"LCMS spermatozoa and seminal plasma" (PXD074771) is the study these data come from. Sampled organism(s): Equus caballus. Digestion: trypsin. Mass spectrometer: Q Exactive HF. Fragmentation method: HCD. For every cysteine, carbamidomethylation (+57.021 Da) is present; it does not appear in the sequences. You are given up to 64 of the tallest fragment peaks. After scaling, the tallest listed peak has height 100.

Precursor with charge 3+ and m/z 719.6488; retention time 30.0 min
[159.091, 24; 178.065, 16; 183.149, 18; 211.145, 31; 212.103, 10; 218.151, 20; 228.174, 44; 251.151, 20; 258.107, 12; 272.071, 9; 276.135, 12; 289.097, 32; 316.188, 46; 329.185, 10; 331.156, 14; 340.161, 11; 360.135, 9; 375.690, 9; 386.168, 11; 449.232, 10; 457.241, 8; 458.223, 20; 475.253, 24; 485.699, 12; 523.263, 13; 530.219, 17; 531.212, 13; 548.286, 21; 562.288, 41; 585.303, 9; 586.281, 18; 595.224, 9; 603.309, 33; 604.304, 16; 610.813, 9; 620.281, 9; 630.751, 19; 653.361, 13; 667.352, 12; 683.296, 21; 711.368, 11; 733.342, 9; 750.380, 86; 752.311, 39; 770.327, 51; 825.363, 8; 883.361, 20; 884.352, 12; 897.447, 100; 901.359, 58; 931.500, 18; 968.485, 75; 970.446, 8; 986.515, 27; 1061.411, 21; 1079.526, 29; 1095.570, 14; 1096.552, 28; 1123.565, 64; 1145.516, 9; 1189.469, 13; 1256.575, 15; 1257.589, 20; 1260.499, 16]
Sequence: IHGNTCSMCQAFFQQEAK
Confidence in the match: near certain, 99%
Elemental formula: C90H137N27O29S3; Monoisotopic mass: 2155.9238 Da; Error: +0.4 ppm; Bond coverage: 12 of 17; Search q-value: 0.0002; Protein: Serine peptidase inhibitor Kazal type 5 (SPINK5, F6W1Z1); Species: Equus caballus; Neutral mass: 2155.925 Da; Order not fixed by the main ion series: I1-H2, G3-T5, Q15-E16, A17-K18
Peak assignments: {"218.151": "y2+", "251.151": "b2+", "258.107": "internal QE", "276.135": "internal FQ", "289.097": "internal CQ", "329.185": "y3-H2O+", "360.135": "internal CQA", "375.690": "y6++", "386.168": "internal QQE", "449.232": "y7++", "457.241": "y4-H2O+", "458.223": "y4-NH3+", "475.253": "y4+", "523.263": "b5+", "531.212": "b9++", "585.303": "y5-H2O+", "586.281": "y5-NH3+", "595.224": "b10++", "603.309": "y5+", "620.281": "y10-NH3++", "630.751": "b11++", "683.296": "b6+", "733.342": "y6-NH3+", "750.380": "y6+", "752.311": "b7-H2O+", "770.327": "b7+", "883.361": "b8-H2O+", "884.352": "b8-NH3+", "897.447": "y7+", "901.359": "b8+", "968.485": "y8+", "1061.411": "b9+", "1079.526": "y9-NH3+", "1096.552": "y9+", "1189.469": "b10+", "1256.575": "y10+", "1257.589": "y10+ isotope", "1260.499": "b11+"}